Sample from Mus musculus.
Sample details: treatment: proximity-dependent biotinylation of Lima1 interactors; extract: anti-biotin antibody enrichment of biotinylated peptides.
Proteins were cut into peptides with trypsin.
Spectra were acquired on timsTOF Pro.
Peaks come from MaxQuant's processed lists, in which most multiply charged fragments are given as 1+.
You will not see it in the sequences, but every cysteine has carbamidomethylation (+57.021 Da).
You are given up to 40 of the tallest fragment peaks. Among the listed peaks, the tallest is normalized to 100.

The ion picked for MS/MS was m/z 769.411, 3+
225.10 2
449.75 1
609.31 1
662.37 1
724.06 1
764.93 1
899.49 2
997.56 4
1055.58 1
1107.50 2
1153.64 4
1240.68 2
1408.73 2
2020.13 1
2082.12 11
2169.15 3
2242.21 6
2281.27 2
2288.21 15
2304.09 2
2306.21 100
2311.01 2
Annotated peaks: 1408.73 (y14) | 2082.12 (y20) | 2169.15 (y21 +S) | 225.10 (b2 +HS) | 662.37 (b6) | 449.75 (b8 2+ +VH) | 997.56 (b9 +V) | 1153.64 (b11 +GV) | 1240.68 (b12 +S) | 2306.21 (prec)
Top candidate: HSPQLVVHVGVSGM[Oxidation]ATTVTLEK (prob. 0.90)
Modified residues: oxidation on M14
Monoisotopic mass: 2305.2100 Da
Taxon: Mus musculus